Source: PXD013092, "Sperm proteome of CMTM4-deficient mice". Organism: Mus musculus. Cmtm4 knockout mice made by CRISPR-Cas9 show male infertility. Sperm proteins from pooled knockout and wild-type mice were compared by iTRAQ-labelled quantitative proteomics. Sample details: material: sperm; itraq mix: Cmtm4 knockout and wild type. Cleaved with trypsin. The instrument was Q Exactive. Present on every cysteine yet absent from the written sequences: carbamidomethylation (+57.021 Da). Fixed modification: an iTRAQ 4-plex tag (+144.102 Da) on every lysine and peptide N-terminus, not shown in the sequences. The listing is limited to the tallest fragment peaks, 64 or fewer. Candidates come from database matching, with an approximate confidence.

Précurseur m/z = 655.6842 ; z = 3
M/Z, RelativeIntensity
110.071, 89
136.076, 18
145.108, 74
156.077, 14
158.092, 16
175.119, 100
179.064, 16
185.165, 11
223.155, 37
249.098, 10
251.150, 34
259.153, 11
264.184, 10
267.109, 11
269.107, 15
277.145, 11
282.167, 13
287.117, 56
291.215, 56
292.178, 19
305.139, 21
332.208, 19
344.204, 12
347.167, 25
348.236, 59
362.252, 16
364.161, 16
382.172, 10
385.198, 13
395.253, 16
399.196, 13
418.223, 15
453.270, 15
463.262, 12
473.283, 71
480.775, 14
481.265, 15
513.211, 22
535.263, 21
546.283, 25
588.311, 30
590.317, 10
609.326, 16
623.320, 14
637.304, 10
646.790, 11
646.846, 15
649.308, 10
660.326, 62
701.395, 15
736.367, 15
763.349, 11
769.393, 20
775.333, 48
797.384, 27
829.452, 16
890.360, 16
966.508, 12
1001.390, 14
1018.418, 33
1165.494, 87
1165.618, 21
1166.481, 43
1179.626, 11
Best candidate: HLVYESDQNKDGK
ID confidence: near certain, 99%
Formula: C77[13C]9H137N22[15N]3O27 | Theoretical neutral mass: 1964.0329 Da | Matched intensity: 24% | Bond coverage: 7 of 12 | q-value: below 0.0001 | Protein: Calumenin (Calu, O35887)
Matched peaks:
110.071,imm H
136.076,imm Y
145.108,whole tag
282.167,b1
291.215,y1
348.236,y2
395.253,b2
463.262,y3
480.775,y6-NH3^2
590.317,y8^2
736.367,y10^2
1179.626,y8